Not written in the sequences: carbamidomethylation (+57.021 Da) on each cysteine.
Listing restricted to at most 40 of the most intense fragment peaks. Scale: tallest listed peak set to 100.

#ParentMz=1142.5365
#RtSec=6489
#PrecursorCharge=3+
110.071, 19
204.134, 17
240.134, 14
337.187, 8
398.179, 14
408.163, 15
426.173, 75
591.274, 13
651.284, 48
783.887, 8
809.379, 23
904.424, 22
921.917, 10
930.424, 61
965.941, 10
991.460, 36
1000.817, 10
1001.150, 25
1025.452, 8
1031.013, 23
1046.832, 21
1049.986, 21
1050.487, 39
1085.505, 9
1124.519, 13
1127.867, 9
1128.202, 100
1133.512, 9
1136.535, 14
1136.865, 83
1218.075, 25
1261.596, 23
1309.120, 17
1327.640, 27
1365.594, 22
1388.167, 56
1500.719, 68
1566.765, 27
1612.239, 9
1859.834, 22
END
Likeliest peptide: [+43.0058]-GSTHPQPGVSPPAAPAAPGPKDGPGETDAFGNSEGK (highly likely, 90%)
Modifications: carbamylation on the N-terminus | Monoisotopic mass: 3424.5920 Da | Mass error: -1.3 ppm | Share of listed intensity explained: 82% | Source protein: Glutaminase kidney isoform, mitochondrial (GLS, O94925) | Protein positions: 86-121
Fragment matches:
* 1136.865 = parent-NH3^3
* 426.173 = b4
* 1500.719 = y32^2
* 930.424 = y19^2
* 1388.167 = y30^2
* 651.284 = b6
* 1050.487 = y22^2 iso1
* 991.460 = b10
* 1327.640 = b14
* 1566.765 = b17
* 1218.075 = y26^2
* 1031.013 = b22^2
* 1261.596 = y27^2
* 809.379 = y8
* 1365.594 = y14
* 1859.834 = y19
* 904.424 = b9
* 1049.986 = y22^2
* 110.071 = immonium H
* 204.134 = y2
* 1309.120 = b28^2
* 408.163 = b4-H2O
* 1136.535 = parent-H2O^3
* 240.134 = int(PAA)
* 398.179 = a4
* 591.274 = y6
* 965.941 = y20^2
* 921.917 = y19-NH3^2
* 1085.505 = y23^2
* 1025.452 = y10
* 783.887 = b17^2
* 337.187 = int(PPAA)

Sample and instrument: Sample organism: Homo sapiens. Recorded for this sample: material: cells; strain: 143B.TK- and its rho0 derivative (mixed); method: SILAC labelling, Q Exactive; silac mix: rho0 cells versus parental 143B.TK- cells. Enzymatic digestion was performed using trypsin. The spectra were recorded with HCD fragmentation.